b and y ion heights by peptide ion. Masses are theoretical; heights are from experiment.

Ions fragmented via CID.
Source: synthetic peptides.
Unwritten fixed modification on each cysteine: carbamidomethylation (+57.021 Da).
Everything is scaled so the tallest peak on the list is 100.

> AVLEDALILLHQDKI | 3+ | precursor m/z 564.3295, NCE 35
171.113 21 b2+
252.145 1 y4++
260.197 1 y2+
284.197 9 b3+
320.674 1 y5++
375.224 1 y3+
377.216 2 y6++
413.239 5 b4+
433.758 7 y7++
490.300 9 y8++
503.282 2 y4+
528.266 3 b5+
546.842 5 y9++
582.361 7 y10++
599.304 1 b6+
639.874 31 y11++
640.341 29 y5+
658.882 1 b12++
704.396 100 y12++
712.388 2 b7+
716.396 1 b13++
753.425 4 y6+
780.443 2 b14++
810.472 10 y14++
825.472 3 b8+
866.509 2 y7+
938.556 1 b9+
979.594 1 y8+
1051.640 1 b10+
1092.678 1 y9+
1163.715 1 y10+
1188.699 1 b11+
1278.742 1 y11+
1316.757 1 b12+
1431.784 1 b13+

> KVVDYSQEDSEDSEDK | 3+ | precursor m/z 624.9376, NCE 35
196.095 1 y3++
228.171 3 b2+
239.611 1 y4++
262.140 20 y2+
297.124 1 y5++
303.168 1 b5++
327.239 34 b3+
346.684 7 b6++
361.646 4 y6++
391.182 10 y3+
405.162 21 y7++
410.714 18 b7++
442.266 24 b4+
462.675 30 y8++
478.214 31 y4+
527.196 26 y9++
532.748 54 b9++
576.264 74 b10++
591.226 29 y10++
593.241 100 y5+
605.329 87 b5+
634.742 32 y11++
640.786 47 b11++
692.361 36 b6+
698.299 42 b12++
716.273 14 y12++
722.284 62 y6+
741.815 18 b13++
773.787 36 y13++
806.336 34 b14++
809.316 77 y7+
820.420 52 b7+
823.321 7 y14++
863.850 42 b15++
872.855 6 y15++
924.343 88 y8+
949.463 27 b8+
1053.385 46 y9+
1064.490 14 b9+
1151.521 4 b10+
1181.444 3 y10+
1268.476 1 y11+
1280.564 1 b11+
1395.591 1 b12+
1546.566 1 y13+

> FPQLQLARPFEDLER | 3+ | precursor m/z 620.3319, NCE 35
175.119 1 y1+
209.126 1 y3++
245.128 4 b2+
304.162 1 y2+
331.161 1 y5++
373.187 3 b3+
404.695 4 y6++
417.246 12 y3+
453.222 3 y7++
477.780 9 b8++
486.271 6 b4+
526.306 1 b9++
531.272 15 y8++
532.273 4 y4+
566.791 18 y9++
599.840 1 b10++
614.330 1 b5+
623.333 5 y10++
661.315 2 y5+
664.362 2 b11++
687.362 51 y11++
721.875 10 b12++
727.414 3 b6+
743.904 41 y12++
778.417 1 b13++
798.451 3 b7+
807.934 100 y13++
808.384 100 y6+
842.938 4 b14++
856.460 23 y14++
905.436 14 y7+
954.552 3 b8+
1051.605 1 b9+
1061.537 1 y8+
1198.673 1 b10+
1245.659 1 y10+
1327.716 1 b11+
1442.743 1 b12+

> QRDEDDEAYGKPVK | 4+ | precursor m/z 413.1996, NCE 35
143.087 1 b2++
147.113 8 y1+
172.121 1 y3++
200.601 1 b3++
231.143 3 y6+++
236.168 1 y4++
246.181 4 y2+
254.822 1 y7+++
264.679 22 y5++
265.122 22 b4++
285.167 3 b2+
297.836 1 y8+++
322.635 12 b5++
336.178 6 y9+++
343.234 21 y3+
346.211 48 y6++
380.149 10 b6++
381.729 95 y7++
400.194 22 b3+
417.535 1 y11+++
444.670 11 b7++
446.250 43 y8++
455.877 1 y12+++
468.872 1 b12+++
471.329 43 y4+
480.189 6 b8++
501.895 21 b13+++
503.764 100 y9++
528.350 24 y5+
529.237 11 b4+
561.277 42 y10++
561.720 42 b9++
590.231 2 b10++
625.799 9 y11++
644.263 2 b5+
654.279 1 b11++
683.312 4 y12++
691.414 9 y6+
702.805 1 b12++
759.290 2 b6+
761.363 1 y13++
762.451 3 y7+
888.333 1 b7+
891.493 1 y8+
959.370 1 b8+
1006.520 1 y9+
1122.433 1 b9+
1307.550 1 b11+

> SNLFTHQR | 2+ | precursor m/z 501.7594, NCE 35
175.119 5 y1+
202.082 49 b2+
271.146 2 y4++
303.178 25 y2+
315.166 36 b3+
344.680 6 y5++
401.222 54 y6++
440.236 34 y3+
458.243 13 y7++
462.235 8 b4+
541.284 76 y4+
563.282 5 b5+
688.353 100 y5+
700.341 12 b6+
801.437 25 y6+
828.400 10 b7+
915.480 1 y7+

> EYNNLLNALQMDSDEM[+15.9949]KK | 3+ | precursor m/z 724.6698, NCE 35
275.208 2 y2+
276.147 1 y4++
293.113 1 b2+
377.176 1 y6++
407.156 1 b3+
422.243 1 y3+
434.689 1 y7++
500.210 2 y8++
521.199 1 b4+
551.286 1 y4+
564.239 5 y9++
620.781 5 y10++
634.283 3 b5+
656.300 9 y11++
666.313 1 y5+
713.321 95 y12++
747.367 1 b6+
753.345 1 y6+
769.863 100 y13++
826.405 18 y14++
868.372 1 y7+
883.427 13 y15++
932.447 4 b8+
940.448 15 y16++
999.412 1 y8+
1013.448 1 b17++
1045.531 1 b9+
1127.471 1 y9+
1173.590 1 b10+
1240.555 1 y10+
1304.630 1 b11+
1419.657 1 b12+
1538.719 1 y13+
1621.716 1 b14+

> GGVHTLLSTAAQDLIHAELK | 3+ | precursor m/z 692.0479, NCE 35
214.119 1 b3+
260.197 32 y2+
283.158 1 b6++
299.171 4 y5++
351.178 16 b4+
383.216 2 b8++
389.239 4 y3+
412.255 4 y7++
433.740 5 b9++
452.225 25 b5+
460.277 42 y4+
469.259 15 b10++
469.769 15 y8++
533.798 9 y9++
565.309 23 b6+
568.807 2 b12++
569.317 30 y10++
597.336 46 y5+
604.835 23 y11++
626.320 37 b13++
655.359 7 y12++
678.393 30 b7+
710.420 41 y6+
739.404 4 b15++
755.417 48 y14++
765.425 11 b8+
807.934 30 b16++
811.959 46 y15++
823.504 29 y7+
843.452 20 b17++
862.483 100 y16++
866.473 6 b9+
907.973 88 b18++
931.013 36 y17++
937.510 21 b10+
938.531 66 y8+
964.515 54 b19++
980.547 1 y18++
1008.547 18 b11+
1066.589 23 y9+
1136.606 4 b12+
1137.626 25 y10+
1208.663 5 y11+
1251.633 7 b13+
1309.711 2 y12+
1364.717 7 b14+
1396.743 1 y13+
1477.801 4 b15+